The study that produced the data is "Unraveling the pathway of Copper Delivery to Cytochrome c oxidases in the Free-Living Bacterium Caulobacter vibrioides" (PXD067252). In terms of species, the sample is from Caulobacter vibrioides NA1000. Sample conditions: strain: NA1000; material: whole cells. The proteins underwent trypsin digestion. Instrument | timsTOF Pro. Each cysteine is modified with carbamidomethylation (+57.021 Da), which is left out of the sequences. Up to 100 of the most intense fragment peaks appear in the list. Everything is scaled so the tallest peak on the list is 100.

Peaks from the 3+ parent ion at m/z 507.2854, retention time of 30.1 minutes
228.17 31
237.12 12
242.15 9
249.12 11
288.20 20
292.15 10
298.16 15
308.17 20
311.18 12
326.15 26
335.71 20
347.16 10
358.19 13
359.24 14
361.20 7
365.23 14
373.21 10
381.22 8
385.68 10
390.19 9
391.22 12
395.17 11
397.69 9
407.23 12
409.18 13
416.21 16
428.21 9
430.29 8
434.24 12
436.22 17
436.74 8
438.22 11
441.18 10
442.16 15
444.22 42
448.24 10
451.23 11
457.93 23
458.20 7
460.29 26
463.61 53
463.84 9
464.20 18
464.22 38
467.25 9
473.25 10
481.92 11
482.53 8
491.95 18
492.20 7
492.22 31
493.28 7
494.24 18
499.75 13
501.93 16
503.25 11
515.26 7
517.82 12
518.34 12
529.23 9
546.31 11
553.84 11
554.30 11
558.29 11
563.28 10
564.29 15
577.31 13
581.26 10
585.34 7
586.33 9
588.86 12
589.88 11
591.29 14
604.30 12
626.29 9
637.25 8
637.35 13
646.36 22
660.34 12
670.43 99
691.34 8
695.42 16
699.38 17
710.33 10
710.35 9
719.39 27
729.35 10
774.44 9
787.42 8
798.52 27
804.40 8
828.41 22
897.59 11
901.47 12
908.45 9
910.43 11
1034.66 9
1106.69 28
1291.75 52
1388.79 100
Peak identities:
- 288.20: y2
- 308.17: int. AHV
- 335.71: y6++
- 359.24: y3
- 365.23: int. HVK
- 460.29: y4
- 463.61: y13+++
- 492.22: int. PDAAH
- 517.82: y9++
- 588.86: y11++
- 591.29: int. PDAAHV
- 670.43: y6
- 798.52: y7
- 897.59: y8
- 1034.66: y9
- 1291.75: y12
- 1388.79: y13
Possible sequences:
1. MPDAAHVKPLTALR, probability 0.99
Formula: C67H114N20O18S
Calculated monoisotopic mass: 1518.8341 Da
Precursor error: +0.2 ppm
Share of listed intensity explained: 33%
Bonds covered: 10 of 13
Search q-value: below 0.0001
Species: Caulobacter vibrioides
Precursor neutral mass: 1518.834 Da